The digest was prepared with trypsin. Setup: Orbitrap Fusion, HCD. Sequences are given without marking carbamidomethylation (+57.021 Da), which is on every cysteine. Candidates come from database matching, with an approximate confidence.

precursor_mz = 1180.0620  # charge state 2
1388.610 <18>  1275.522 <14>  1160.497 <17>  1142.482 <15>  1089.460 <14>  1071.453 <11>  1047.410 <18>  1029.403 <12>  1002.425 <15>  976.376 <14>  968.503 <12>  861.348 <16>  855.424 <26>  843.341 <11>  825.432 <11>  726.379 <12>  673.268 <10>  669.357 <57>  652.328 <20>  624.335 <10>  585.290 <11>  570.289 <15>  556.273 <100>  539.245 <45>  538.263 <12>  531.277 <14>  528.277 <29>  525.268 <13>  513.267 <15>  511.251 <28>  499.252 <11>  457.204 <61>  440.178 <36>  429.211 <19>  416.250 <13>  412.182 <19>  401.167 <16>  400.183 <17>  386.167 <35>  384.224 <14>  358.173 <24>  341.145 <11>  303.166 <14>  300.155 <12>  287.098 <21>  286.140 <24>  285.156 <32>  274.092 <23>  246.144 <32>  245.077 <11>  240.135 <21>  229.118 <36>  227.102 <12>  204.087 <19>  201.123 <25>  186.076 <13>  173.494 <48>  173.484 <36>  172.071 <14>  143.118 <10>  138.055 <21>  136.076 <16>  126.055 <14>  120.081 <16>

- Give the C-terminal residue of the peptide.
  Leucine or isoleucine (L/I)

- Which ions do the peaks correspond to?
  internal GN	172.071
y2-NH3	229.118
internal DE	245.077
y2	246.144
y3-H2O	285.156
y3-NH3	286.140
b3	287.098
internal IGE	300.155
y3	303.166
a4	358.173
internal NVAV	384.224
b4	386.167
internal DNVA	400.183
y4	416.250
a5	429.211
b5-NH3	440.178
b5	457.204
y5-H2O	513.267
a6	528.277
y5	531.277
b6-H2O	538.263
b6-NH3	539.245
b6	556.273
b7-NH3	652.328
b7	669.357
b8	726.379
b9	855.424
b10	968.503

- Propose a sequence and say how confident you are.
  GDNVAVIGEIDEETDSALDLGNI, probability 99%

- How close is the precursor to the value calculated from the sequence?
  We calculate m/z 1180.0610, so the error is +0.8 ppm.

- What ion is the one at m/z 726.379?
  Peak at m/z 726.379, assigned b8: the first 8 residues (GDNVAVIG), charge 1+.

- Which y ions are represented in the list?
  y2, y3, y4 and y5.